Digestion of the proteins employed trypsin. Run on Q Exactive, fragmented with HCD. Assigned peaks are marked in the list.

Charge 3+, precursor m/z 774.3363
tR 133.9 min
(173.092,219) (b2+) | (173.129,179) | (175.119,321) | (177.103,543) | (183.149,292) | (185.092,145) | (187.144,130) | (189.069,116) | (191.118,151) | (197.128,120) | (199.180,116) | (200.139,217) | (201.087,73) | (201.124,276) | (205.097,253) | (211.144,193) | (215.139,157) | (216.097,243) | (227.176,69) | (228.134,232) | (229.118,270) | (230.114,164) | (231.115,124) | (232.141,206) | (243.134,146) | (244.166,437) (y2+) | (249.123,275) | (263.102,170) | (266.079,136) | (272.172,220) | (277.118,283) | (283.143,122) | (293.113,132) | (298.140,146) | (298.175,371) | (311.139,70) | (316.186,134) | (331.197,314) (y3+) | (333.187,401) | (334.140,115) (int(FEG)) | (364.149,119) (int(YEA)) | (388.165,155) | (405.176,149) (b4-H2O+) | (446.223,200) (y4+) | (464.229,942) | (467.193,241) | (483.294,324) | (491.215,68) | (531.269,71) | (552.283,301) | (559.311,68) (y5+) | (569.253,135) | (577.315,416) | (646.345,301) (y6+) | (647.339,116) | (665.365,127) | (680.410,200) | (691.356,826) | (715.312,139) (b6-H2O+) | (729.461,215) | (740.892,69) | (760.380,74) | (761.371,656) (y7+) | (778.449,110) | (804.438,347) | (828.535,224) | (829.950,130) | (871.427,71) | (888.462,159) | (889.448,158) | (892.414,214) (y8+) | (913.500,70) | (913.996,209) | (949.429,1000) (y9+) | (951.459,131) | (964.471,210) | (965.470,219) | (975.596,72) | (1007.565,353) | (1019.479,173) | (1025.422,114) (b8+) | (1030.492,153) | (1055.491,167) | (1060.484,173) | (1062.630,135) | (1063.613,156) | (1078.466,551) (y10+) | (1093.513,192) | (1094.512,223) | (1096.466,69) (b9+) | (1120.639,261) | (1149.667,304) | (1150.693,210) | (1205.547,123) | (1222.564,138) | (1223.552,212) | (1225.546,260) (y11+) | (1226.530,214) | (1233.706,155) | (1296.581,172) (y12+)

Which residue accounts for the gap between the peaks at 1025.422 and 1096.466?
For a gap of 71.044, the match is alanine (A), with residue mass 71.037.

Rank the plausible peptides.
  TAYSYFYEAFEGMDSIDSPK (99%)

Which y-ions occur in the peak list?
y2, y3, y4, y5, y6, y7, y8, y9, y10, y11 and y12.

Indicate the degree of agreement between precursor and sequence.
By calculation the m/z is 774.3367, which means an error of -0.5 ppm.